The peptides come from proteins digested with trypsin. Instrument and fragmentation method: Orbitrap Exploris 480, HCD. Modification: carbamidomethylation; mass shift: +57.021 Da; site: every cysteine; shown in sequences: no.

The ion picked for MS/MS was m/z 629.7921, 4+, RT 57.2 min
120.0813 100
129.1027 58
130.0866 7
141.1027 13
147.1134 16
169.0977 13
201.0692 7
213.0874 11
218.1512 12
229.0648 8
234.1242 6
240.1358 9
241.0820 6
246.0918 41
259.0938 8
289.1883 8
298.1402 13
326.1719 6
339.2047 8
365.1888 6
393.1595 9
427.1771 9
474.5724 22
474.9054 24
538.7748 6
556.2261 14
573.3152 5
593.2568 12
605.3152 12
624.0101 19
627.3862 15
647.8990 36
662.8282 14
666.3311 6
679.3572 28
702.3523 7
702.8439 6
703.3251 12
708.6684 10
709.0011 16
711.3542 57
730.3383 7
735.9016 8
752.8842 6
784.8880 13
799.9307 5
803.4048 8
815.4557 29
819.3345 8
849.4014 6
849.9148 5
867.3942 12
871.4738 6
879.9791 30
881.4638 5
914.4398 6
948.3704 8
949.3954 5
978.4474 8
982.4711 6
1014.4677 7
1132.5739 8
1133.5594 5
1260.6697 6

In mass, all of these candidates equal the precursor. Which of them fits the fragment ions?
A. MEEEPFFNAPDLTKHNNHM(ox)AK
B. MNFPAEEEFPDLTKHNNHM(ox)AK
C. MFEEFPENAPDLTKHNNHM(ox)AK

Option: B; peptide: MNFPAEEEFPDLTKHNNHM(ox)AK. Count the b and y ions that match: 9 for A, 17 for B and 9 for C.

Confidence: high
Identified fragments: 147.1134 -> y1, 218.1512 -> y2, 365.1888 -> y3, 730.3383 -> y6, 867.3942 -> y7, 605.3152 -> y10(2+), 662.8282 -> y11(2+), 711.3542 -> y12(2+), 474.5724 -> y12(3+), 784.8880 -> y13(2+), 849.4014 -> y14(2+), 978.4474 -> y16(2+), 708.6684 -> y18(3+), 246.0918 -> b2, 393.1595 -> b3, 819.3345 -> b7, 948.3704 -> b8, 129.1027 -> y1-18, 130.0866 -> y1-17, 666.3311 -> y6-64, 573.3152 -> y10-64(2+), 679.3572 -> y12-64(2+), 702.3523 -> y12-18(2+), 702.8439 -> y12-17(2+), 752.8842 -> y13-64(2+), 229.0648 -> b2-17, 141.1027 -> int. PA-28, 169.0977 -> int. PA, 213.0874 -> int. PD, 241.0820 -> int. EE-18, 259.0938 -> int. EE, 298.1402 -> int. PAE, 326.1719 -> int. PDL, 556.2261 -> int. PAEEE, 120.0813 -> Imm-F, 474.9054 -> y12(3+) isotope, 709.0011 -> y18(3+) isotope
Probable second peptide in the scan: KEGYDLRVDAIPIQAAK (3+), giving 289.1883 -> y3, 593.2568 -> b5, 627.3862 -> y6, 1260.6697 -> b11